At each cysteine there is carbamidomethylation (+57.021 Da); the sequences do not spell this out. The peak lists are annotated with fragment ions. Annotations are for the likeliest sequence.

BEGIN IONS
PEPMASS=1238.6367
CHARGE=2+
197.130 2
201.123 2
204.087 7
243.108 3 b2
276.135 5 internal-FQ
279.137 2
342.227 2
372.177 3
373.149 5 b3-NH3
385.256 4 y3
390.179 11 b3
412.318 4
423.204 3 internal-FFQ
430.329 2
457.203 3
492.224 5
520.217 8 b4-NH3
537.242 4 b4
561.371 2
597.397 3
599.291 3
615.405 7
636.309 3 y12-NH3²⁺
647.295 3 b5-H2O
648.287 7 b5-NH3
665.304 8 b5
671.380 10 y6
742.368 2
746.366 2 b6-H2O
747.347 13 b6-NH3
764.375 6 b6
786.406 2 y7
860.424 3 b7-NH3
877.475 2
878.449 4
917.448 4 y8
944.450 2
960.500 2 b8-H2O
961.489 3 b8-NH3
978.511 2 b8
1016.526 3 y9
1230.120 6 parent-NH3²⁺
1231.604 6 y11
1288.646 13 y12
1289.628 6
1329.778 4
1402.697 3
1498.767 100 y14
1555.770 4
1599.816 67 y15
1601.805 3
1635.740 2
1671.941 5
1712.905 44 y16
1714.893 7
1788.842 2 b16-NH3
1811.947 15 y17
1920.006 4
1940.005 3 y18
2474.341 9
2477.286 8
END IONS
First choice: QNFFQVITPLGSQVMDATNPIR 0.99
Modified residues: none
Calculated monoisotopic mass: 2475.2580 Da
Cleavages seen: 14 of 21
Species: Danio rerio
Neutral mass: 2475.259 Da
Order taken from the database: Q1-N2, P9-L10, S12-Q13, A17-N19, P20-R22

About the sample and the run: Sample origin: Danio rerio. The study asks how Notch signaling affects bone regeneration after mandibular injury in zebrafish, using pharmacological Notch inhibition and conditional transgenic Notch stimulation. Proteomics of the regenerating mandible tissue was used to examine how Notch shapes the metabolic landscape of the callus. Conditions of this sample: material: regenerating mandible tissue. Proteins were digested with trypsin. The mass spectrometer used for acquisition was Q Exactive HF. Processing: isotope clusters collapsed and converted to charge 1; other peaks left as measured.